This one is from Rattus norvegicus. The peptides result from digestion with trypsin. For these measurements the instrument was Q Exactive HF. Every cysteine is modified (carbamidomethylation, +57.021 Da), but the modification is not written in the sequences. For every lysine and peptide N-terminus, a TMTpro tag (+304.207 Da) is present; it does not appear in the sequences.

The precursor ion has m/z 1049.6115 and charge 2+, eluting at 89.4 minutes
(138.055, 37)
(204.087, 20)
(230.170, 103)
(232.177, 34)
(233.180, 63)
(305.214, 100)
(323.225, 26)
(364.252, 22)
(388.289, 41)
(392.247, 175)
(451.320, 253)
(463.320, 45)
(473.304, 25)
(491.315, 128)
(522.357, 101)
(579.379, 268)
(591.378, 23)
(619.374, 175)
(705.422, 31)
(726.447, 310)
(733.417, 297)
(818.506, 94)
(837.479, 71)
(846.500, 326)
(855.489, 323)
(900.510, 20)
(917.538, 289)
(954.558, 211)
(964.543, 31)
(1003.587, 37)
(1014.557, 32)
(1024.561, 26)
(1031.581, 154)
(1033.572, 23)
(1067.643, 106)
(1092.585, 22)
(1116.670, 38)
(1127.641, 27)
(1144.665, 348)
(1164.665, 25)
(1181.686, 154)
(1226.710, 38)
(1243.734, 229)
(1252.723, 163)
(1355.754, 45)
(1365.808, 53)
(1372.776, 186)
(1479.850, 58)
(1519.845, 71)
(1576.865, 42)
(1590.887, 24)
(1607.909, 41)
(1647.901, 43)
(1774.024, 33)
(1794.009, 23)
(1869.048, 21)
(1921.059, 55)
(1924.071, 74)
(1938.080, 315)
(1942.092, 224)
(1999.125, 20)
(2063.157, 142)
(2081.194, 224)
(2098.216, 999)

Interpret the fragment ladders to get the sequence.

The neutral mass calculated from the precursor m/z 1049.6115 and charge 2+ is 2097.208 Da.

Stepping through the y ions from the C-terminus, beginning from water plus a proton (19.018):
y1 451.320: +432.302 = K(+304.21)
y2 522.357: +71.037 = A
y3 579.379: +57.022 = G
y4 726.447: +147.068 = F
y5 855.489: +129.042 = E
y6 954.558: +99.069 = V
y7 1067.643: +113.085 = L/I
y8 1181.686: +114.043 = N
y9 1252.723: +71.037 = A
y10 1365.808: +113.085 = L/I
y11 1479.850: +114.042 = N
y12 1607.909: +128.059 = Q
Spacing between the final y ion and MH+: 490.31 = a gap (could be S + V, after taking off the terminal +304.21, in either order)

b ladder (N-terminus first), start = proton (1.007):
b1 392.247: +391.240 = S with the terminal +304.21
b2 491.315: +99.068 = V
b3 619.374: +128.059 = Q
b4 733.417: +114.043 = N
b5 846.500: +113.083 = L/I
b6 917.538: +71.038 = A
b7 1031.581: +114.043 = N
b8 1144.665: +113.084 = L/I
b9 1243.734: +99.069 = V
b10 1372.776: +129.042 = E
b11 1519.845: +147.069 = F
b12 1576.865: +57.020 = G
b13 1647.901: +71.036 = A
MH+ - H2O - last b ion: 432.30 = K(+304.21)

We match the spectrum to SVQNLANLVEFGAK, calculated mass 2097.208 Da. The mass differences alone cannot distinguish L from I.

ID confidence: secure
What each peak is: cleaved tag 305.214; a1 364.252; b1 392.247; y1 451.320; a2 463.320; b2-18 473.304; b2 491.315; y2 522.357; y3 579.379; a3 591.378; b3 619.374; a4 705.422; y4 726.447; b4 733.417; a5 818.506; y5-18 837.479; b5 846.500; y5 855.489; b6-17 900.510; b6 917.538; y6 954.558; a7 1003.587; b7-17 1014.557; b7 1031.581; y7 1067.643; a8 1116.670; b8-17 1127.641; b8 1144.665; y8-17 1164.665; y8 1181.686; b9-17 1226.710; b9 1243.734; y9 1252.723; b10-17 1355.754; y10 1365.808; b10 1372.776; y11 1479.850; b11 1519.845; b12 1576.865; y12-17 1590.887; y12 1607.909; b13 1647.901; precursor 2098.216